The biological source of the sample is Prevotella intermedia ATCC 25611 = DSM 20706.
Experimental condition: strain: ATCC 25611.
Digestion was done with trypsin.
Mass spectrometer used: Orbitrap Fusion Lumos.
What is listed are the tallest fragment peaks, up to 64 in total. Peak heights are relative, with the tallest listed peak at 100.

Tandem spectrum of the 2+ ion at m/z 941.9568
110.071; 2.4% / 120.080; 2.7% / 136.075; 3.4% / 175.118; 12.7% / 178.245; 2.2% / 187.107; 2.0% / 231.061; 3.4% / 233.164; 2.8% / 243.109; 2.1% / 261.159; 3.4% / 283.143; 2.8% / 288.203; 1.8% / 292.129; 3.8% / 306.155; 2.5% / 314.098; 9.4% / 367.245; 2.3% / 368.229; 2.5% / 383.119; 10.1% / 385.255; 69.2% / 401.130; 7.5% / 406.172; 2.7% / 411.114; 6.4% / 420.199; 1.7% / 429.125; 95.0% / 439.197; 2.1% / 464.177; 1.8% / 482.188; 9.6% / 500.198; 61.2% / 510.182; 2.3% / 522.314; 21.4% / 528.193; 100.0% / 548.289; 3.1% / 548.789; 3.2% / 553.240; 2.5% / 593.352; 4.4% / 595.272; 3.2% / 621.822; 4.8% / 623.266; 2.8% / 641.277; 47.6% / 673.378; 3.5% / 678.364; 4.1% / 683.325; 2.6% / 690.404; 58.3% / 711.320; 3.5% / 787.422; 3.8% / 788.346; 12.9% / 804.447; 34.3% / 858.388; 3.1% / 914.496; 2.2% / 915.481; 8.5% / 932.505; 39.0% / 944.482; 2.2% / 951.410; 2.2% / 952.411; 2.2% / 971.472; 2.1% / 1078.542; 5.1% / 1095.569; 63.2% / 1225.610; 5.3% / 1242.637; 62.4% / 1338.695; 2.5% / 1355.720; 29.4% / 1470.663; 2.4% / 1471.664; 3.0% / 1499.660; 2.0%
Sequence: [Gln->pyro-Glu]-QSDDVLFYQNPAHPLR, almost certain, 99%
Mods: cyclisation to pyroglutamate on the N-terminus
Calculated mass: 1881.9010 Da
Explained intensity: 94%
Bonds covered: 13 of 15
Interpreted peaks: y1 175.118 | y2 288.203 | y3 385.255 | y4 522.314 | y5 593.352 | y6 690.404 | y7 804.447 | y8 932.505 | y9 1095.569 | y9^2 548.289 | y10 1242.637 | y10^2 621.822 | y11 1355.720 | y11^2 678.364 | b3 314.098 | b4 429.125 | b5 528.193 | b6 641.277 | b7 788.346 | b8 951.410 | y3-18 367.245 | y3-17 368.229 | y6-17 673.378 | y7-17 787.422 | y8-17 915.481 | y9-17 1078.542 | y10-17 1225.610 | y11-17 1338.695 | b4-18 411.114 | b5-18 510.182 | b6-18 623.266 | a4 401.130 | a5 500.198 | internal-DD 231.061 | internal-LF-28 233.164 | internal-QN 243.109 | internal-LF 261.159 | internal-YQ 292.129 | internal-PAH 306.155 | internal-YQN 406.172 | internal-NPAH 420.199 | internal-FYQ 439.197 | internal-FYQN 553.240 | imm H 110.071 | imm F 120.080 | imm Y 136.075 | y9^2 iso1 548.789 | b8 iso1 952.411